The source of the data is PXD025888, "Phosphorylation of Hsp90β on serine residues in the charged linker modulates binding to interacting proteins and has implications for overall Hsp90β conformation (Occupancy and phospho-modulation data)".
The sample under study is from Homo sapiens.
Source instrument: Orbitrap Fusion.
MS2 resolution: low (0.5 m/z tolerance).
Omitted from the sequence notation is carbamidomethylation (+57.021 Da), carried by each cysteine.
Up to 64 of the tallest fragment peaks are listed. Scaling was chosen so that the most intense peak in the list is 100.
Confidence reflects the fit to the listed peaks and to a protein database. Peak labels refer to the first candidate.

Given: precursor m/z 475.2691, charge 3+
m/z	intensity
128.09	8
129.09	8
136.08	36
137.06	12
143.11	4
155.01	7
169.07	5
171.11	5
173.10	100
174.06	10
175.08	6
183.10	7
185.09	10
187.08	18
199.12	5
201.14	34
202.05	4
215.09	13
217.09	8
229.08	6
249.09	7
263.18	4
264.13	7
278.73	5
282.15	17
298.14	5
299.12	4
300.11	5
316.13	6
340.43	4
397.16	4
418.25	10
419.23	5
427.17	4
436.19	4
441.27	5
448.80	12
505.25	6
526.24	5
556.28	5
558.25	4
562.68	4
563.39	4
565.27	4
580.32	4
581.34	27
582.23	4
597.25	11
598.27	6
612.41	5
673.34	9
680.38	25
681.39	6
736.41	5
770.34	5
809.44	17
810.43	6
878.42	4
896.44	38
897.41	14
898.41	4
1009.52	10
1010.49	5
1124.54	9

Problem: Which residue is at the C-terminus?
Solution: Residue: arginine (R).

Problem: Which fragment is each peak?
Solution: 185.09 is y1 +R[Label:13C(6)15N(4)] | 282.15 is y2 +P | 418.25 is y3 +K[Label:13C(6)15N(2)] | 581.34 is y4 +Y | 680.38 is y5 +V | 809.44 is y6 +E | 896.44 is y7 +S | 448.80 is y7²⁺ | 1009.52 is y8 +L | 505.25 is y8²⁺ | 1124.54 is y9 +D | 612.41 is y10²⁺ +V | 201.14 is b2 +TV | 300.11 is b3 +V | 264.13 is y2-H2O | 878.42 is y7-H2O | 183.10 is b2-H2O | 397.16 is b4-H2O | 597.25 is b6-H2O | 173.10 is a2 | 136.08 is Imm-Y | 582.23 is y4 13C | 681.39 is y5 13C | 810.43 is y6 13C | 897.41 is y7 13C | 1010.49 is y8 13C

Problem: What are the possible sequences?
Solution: TVVDLSEVYK[Label:13C(6)15N(2)]PR[Label:13C(6)15N(4)] - 99%

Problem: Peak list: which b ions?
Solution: b2 and b3.

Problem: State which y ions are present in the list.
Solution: y1, y2, y3, y4, y5, y6, y7, y8, y9 and y10.

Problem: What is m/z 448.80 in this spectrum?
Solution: Peak m/z 448.80 -> y7²⁺: the last 7 residues (SEVYKPR), charge 2+.

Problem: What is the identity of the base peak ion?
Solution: That peak, m/z 173.10, is a2: the first 2 residues (TV), charge 1+, minus CO.